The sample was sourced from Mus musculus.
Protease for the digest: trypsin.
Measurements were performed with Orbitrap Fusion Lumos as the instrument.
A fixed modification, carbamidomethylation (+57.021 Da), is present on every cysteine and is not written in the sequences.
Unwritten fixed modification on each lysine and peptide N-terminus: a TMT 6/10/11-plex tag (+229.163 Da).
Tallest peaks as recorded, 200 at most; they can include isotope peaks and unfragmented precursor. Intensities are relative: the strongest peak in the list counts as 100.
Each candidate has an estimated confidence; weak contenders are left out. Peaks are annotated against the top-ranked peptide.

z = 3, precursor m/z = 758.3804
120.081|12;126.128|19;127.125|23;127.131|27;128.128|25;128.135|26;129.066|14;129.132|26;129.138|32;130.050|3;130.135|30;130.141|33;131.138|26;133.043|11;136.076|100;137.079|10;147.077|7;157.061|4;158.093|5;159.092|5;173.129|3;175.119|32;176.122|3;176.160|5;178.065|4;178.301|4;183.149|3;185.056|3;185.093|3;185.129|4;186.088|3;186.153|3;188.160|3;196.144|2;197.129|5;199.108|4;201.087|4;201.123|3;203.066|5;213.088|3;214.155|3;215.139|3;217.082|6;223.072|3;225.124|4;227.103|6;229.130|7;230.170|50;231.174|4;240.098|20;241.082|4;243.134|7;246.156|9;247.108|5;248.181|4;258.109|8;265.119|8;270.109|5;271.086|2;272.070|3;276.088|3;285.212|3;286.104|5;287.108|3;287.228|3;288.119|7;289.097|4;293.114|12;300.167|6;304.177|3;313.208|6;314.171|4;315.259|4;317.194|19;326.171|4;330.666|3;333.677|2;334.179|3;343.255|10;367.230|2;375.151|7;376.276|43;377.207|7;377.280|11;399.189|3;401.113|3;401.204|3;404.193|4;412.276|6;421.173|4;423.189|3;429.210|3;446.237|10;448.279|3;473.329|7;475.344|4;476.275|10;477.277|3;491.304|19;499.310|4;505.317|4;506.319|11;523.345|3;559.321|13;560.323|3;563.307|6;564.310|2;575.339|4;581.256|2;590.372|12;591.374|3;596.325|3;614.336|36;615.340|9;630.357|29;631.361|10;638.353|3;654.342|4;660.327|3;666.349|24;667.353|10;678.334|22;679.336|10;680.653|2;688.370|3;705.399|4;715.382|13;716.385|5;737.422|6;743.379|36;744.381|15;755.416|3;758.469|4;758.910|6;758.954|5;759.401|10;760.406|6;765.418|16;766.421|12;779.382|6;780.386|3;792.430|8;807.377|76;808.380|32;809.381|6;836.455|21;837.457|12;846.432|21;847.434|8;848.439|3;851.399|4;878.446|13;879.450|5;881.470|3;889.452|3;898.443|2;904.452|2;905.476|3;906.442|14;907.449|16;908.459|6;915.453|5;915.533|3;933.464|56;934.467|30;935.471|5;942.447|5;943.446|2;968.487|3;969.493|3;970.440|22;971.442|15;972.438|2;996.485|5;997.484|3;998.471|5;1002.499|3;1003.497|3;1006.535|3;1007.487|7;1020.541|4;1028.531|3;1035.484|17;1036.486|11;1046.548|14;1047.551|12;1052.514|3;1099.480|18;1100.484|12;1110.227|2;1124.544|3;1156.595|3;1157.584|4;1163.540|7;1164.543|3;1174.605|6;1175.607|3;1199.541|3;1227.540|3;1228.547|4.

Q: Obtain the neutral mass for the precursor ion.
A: 2272.119 Da. Working: subtract the proton mass 1.00728 from the m/z, then multiply by 3.

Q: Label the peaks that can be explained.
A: 376.276 (y(1)), 491.304 (y(2)), 246.156 (y(2)²⁺), 590.372 (y(3)), 705.399 (y(4)), 792.430 (y(5)), 1020.541 (y(7)), 343.255 (b(1)), 506.319 (b(2)), 666.349 (b(3)), 765.418 (b(4)), 836.455 (b(5)), 996.485 (b(6)), 1124.544 (b(7)), 688.370 (y(4)-NH3), 889.452 (y(6)-H2O), 315.259 (a(1)), 638.353 (a(3)), 737.422 (a(4)), 968.487 (a(6)), 133.043 (Imm-C(cam)), 136.076 (Imm-Y), 230.170 (tag ion), 126.128 (tag reporter), 127.125 (tag reporter), 127.131 (tag reporter), 128.128 (tag reporter), 128.135 (tag reporter), 129.132 (tag reporter), 129.138 (tag reporter), 130.135 (tag reporter), 130.141 (tag reporter), 131.138 (tag reporter), 137.079 (Imm-Y 13C), 231.174 (tag ion 13C), 377.280 (y(1) 13C), 591.374 (y(3) 13C), 667.353 (b(3) 13C), 766.421 (b(4) 13C), 837.457 (b(5) 13C), 969.493 (a(6) 13C), 997.484 (b(6) 13C)

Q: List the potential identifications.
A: IYCVACQELDSDVDK (99%)